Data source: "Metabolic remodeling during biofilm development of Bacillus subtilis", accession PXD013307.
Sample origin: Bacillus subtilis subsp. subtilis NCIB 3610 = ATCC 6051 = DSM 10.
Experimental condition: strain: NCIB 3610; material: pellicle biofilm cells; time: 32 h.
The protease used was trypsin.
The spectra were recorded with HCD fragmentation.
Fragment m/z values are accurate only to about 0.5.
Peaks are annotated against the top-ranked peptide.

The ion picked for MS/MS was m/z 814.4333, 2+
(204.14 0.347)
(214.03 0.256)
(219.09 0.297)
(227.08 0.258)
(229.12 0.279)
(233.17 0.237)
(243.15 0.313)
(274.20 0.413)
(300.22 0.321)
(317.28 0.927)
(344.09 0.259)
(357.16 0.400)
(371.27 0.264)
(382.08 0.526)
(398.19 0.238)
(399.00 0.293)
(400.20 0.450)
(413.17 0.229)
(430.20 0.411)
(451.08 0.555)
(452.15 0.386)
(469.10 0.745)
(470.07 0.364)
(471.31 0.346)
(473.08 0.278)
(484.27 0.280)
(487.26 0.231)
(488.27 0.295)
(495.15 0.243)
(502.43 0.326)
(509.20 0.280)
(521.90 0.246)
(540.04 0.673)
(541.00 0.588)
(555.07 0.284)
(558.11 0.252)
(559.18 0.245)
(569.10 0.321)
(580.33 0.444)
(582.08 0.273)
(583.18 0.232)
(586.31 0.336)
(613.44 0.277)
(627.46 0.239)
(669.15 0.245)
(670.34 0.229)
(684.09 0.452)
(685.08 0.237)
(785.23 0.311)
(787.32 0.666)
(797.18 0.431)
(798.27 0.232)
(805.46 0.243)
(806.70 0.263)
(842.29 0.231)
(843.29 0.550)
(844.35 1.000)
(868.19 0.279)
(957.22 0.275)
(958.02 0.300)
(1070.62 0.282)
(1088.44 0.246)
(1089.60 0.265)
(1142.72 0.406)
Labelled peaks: y5 = 473.08 | y8 = 843.29 | y11 = 1142.72 | b2 = 229.12 | b3 = 300.22 | b4 = 371.27 | b8 = 785.23 | prec-H2O 2+ = 805.46
Peptide: DIAADDALLKEGTAPK (good, 90%)
Calculated mass: 1626.8465 Da
Mass error: +3.4 ppm
Backbone bonds with an ion: 6 of 15
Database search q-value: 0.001
Protein match: Peptidoglycan-N-acetylmuramic acid deacetylase PdaC (pdaC, O34798)
Residues: 182-197
Organism: Bacillus subtilis